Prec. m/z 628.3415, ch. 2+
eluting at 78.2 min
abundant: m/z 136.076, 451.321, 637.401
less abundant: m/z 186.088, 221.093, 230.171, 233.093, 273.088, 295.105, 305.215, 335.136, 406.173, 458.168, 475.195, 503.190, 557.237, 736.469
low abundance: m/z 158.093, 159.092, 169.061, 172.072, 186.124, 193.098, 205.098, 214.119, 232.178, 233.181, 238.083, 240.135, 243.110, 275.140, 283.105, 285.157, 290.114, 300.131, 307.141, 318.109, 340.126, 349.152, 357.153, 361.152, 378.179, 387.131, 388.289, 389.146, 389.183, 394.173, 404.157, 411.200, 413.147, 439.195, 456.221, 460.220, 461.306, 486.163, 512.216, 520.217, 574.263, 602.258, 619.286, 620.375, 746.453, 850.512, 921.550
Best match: YGNANVWK[TMTpro] [confident]
Modified residues: a TMTpro tag on K8 | Mass error: +0.2 ppm | Bond coverage: 6 of 7
Assigned peaks: {"136.076": "imm Y", "158.093": "NA-CO internal", "159.092": "imm W", "172.072": "GN internal", "186.088": "NA internal", "186.124": "NV-CO internal", "193.098": "a2", "214.119": "NV internal", "221.093": "b2", "243.110": "GNA internal", "285.157": "ANV internal", "300.131": "NAN internal", "305.215": "whole tag", "307.141": "a3", "318.109": "b3-NH3", "335.136": "b3", "357.153": "GNAN internal", "378.179": "a4", "389.146": "b4-NH3", "406.173": "b4", "451.321": "y1", "503.190": "b5-NH3", "520.217": "b5", "602.258": "b6-NH3", "619.286": "b6", "620.375": "y2-NH3", "637.401": "y2", "736.469": "y3", "850.512": "y4", "921.550": "y5"}

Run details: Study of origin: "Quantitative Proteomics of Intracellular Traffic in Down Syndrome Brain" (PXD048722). Taxon: Mus musculus. Sample details: strain: Ts65Dn x B6C3F1 offspring; material: cerebral cortex synaptic fraction; extract: Triton-insoluble synaptic fraction. The enzyme used for digestion was trypsin. Measured on Orbitrap Fusion.